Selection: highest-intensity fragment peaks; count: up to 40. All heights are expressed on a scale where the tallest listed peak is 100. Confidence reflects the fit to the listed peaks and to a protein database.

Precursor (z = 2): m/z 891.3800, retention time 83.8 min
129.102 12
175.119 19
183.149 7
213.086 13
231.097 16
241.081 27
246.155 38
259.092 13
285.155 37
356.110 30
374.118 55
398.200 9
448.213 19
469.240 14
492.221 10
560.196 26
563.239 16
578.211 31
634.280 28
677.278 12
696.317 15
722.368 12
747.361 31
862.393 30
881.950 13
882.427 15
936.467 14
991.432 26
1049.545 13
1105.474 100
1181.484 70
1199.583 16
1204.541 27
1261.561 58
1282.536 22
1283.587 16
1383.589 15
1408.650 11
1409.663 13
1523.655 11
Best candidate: [Acetyl]-SEDFGVNEDLADSDAR, confident, 99%
Molecular formula: C72H108N20O33
Theoretical neutral mass: 1780.7388 Da
Precursor error: +3.7 ppm
Share of listed intensity explained: 68%
Bond coverage: 13 of 15
Taxon: Homo sapiens
Stretches of unproven order: S1-E2, S13-D14
Assigned peaks:
y1	175.119
y2	246.155
y4	448.213
y5	563.239
y6	634.280
y7	747.361
y8	862.393
y9	991.432
y10	1105.474
y11	1204.541
y12	1261.561
y13	1408.650
y14	1523.655
b2	259.092
b3	374.118
b5	578.211
b6	677.278
y13-NH3^2+	696.317
b2-H2O	241.081
b3-H2O	356.110
b5-H2O	560.196
a2	231.097
y13 13C	1409.663

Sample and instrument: The specimen is from Homo sapiens. Proteolysis: trypsin. Fragmentation | HCD.